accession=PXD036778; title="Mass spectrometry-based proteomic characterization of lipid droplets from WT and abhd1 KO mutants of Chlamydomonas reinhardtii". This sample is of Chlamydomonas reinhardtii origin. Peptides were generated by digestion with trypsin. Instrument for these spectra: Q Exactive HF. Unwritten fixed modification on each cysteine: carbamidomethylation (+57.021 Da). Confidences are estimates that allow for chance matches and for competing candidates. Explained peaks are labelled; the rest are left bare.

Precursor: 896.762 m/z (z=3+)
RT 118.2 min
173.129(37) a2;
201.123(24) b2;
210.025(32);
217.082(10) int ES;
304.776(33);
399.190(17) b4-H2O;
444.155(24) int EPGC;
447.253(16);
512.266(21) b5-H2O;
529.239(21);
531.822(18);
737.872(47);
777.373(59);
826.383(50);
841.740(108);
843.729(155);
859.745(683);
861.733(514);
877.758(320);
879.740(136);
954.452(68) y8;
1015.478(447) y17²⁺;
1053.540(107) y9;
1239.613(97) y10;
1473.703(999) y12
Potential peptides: {"SLESLEPGCELPHWVQSQTTYAR": "very likely, 90%"}
Calculated monoisotopic mass: 2687.2650 Da
Matched intensity: 46%
Cleavages seen: 6 of 22
Protein's organism: Chlamydomonas reinhardtii
Measured neutral mass: 2687.264 Da
Stretches of unproven order: S1-L2, E3-E6, P7-L11, P12-H13, Q16-R23